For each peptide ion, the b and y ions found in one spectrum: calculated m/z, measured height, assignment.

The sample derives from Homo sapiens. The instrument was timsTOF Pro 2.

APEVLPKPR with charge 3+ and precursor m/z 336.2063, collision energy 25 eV
272.172	0.464 [y2]
400.267	0.091 [y3]
497.319	1.000 [y4]
610.404	0.209 [y5]
709.472	0.218 [y6]
838.515	0.382 [y7]

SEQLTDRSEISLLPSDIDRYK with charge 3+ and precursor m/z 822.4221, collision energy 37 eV
345.140	0.552 [b3]
466.277	0.281 [y3]
497.254	0.115 [y8^2]
523.741	1.000 [b9^2]
553.796	0.396 [y9^2]
580.283	0.365 [b10^2]
623.799	0.260 [b11^2]
680.341	0.510 [b12^2]
736.883	0.667 [b13^2]
896.447	0.510 [y7]
993.500	0.583 [y8]
1000.495	0.219 [b18^2]
1061.063	0.521 [y18^2]
1106.584	0.104 [y9]
1159.559	0.104 [b10]
1246.591	0.219 [b11]
1359.675	0.292 [b12]

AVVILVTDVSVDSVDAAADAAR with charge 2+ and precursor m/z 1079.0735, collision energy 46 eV
246.156	0.924 [y2]
270.181	0.470 [b3]
317.193	0.485 [y3]
383.265	1.000 [b4]
432.220	0.409 [y4]
496.349	0.818 [b5]
503.257	0.333 [y5]
574.294	0.545 [y6]
595.418	0.894 [b6]
645.331	0.561 [y7]
696.465	0.606 [b7]
760.358	0.545 [y8]
811.492	0.485 [b8]
859.427	0.379 [y9]
910.561	0.364 [b9]
946.459	0.333 [y10]
997.593	0.333 [b10]
1061.486	0.788 [y11]
1160.554	0.167 [y12]
1247.586	0.636 [y13]
1346.655	0.545 [y14]
1397.789	0.333 [b14]
1461.682	0.182 [y15]
1562.729	0.879 [y16]

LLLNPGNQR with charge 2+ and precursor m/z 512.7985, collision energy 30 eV
227.175	0.295 [b2]
417.220	0.371 [y3]
474.242	0.379 [y4]
571.295	1.000 [y5]
685.338	0.402 [y6]
798.422	0.212 [y7]
911.506	0.356 [y8]

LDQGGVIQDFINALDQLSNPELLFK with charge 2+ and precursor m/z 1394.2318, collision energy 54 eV
407.265	1.000 [y3]
570.288	0.293 [b6]
746.445	0.667 [y6]
860.488	0.133 [y7]
1186.610	0.160 [b11]
1188.662	0.480 [y10]
1300.653	0.360 [b12]